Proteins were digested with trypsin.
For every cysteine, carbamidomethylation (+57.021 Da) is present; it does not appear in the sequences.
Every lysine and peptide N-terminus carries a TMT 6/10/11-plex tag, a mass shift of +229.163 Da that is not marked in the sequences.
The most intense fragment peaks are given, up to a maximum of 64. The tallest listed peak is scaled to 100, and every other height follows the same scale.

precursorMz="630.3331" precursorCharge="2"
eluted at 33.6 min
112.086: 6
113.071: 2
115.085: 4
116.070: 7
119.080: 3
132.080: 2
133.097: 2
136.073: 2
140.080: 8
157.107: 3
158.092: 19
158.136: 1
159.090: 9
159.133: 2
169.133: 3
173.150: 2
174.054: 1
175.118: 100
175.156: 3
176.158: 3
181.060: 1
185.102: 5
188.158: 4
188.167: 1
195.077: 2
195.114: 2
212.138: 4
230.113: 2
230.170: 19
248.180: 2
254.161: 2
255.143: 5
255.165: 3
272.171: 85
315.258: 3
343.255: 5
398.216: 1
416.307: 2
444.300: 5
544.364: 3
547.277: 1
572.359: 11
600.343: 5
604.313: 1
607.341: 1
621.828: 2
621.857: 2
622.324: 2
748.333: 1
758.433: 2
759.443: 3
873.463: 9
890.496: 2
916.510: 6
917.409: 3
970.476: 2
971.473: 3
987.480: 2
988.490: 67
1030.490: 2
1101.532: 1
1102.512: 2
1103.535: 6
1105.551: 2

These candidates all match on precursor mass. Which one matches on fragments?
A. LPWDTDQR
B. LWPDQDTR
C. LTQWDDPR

C.

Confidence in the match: very high, 98%
Peak assignments: y1 (175.118) | y2 (272.171) | y7 (917.409) | b1 (343.255) | b2 (444.300) | b3 (572.359) | b4 (758.433) | b5 (873.463) | b6 (988.490) | y1-H2O (157.107) | y1-NH3 (158.092) | y2-H2O (254.161) | y2-NH3 (255.143) | b6-H2O (970.476) | a1 (315.258) | a2 (416.307) | a3 (544.364) | int(TQ) (230.113) | R-NH3 immonium (112.086) | W immonium (159.090) | tag ion (230.170)